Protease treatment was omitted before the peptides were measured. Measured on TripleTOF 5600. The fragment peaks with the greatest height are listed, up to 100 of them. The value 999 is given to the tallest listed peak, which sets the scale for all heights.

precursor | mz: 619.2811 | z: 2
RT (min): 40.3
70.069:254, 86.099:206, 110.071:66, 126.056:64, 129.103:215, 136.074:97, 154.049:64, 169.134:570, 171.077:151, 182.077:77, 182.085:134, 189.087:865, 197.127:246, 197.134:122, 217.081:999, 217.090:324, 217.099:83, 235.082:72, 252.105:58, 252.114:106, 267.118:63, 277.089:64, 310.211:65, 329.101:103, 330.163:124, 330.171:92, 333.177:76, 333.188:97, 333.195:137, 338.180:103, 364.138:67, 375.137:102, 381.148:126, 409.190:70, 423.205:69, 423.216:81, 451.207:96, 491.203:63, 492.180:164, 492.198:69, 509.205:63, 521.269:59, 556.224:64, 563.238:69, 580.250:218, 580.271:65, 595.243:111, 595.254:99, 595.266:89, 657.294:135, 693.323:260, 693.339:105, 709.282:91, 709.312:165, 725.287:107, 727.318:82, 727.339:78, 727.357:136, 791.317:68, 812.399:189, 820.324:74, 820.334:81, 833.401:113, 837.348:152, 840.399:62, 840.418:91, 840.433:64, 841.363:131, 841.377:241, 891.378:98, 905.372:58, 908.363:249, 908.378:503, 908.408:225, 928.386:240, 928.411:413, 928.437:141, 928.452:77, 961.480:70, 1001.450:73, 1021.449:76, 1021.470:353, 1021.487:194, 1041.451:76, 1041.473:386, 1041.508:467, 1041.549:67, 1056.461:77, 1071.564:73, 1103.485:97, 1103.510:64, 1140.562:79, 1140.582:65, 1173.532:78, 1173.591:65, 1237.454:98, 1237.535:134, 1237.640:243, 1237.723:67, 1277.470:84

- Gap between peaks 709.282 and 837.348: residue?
  Observed difference: 128.066. Matching residue: glutamine (Q). Residue mass: 128.059.

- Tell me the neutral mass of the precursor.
  1236.548 Da, where the mass equals 2 times (m/z − 1.00728).

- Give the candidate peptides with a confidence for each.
  SELAQNHEFY [very high]

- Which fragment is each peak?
  217.08	b(2)
189.09	a(2)
908.38	y(7)
1021.47	y(8)
86.10	immonium L/I
837.35	y(6)
1237.54	p
182.09	y(1)
381.15	internal-NHE
330.16	b(3)
595.25	y(4)
891.38	b(8)-H2O
136.07	immonium Y
451.21	internal-AQNH
709.28	y(5)
1056.46	b(9)
820.32	y(6)-NH3
110.07	immonium H
509.21	internal-QNHE

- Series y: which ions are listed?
  y1, y4, y5, y6, y7 and y8.

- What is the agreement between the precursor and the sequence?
  The calculated m/z is 619.2778, so the error is +5.3 ppm.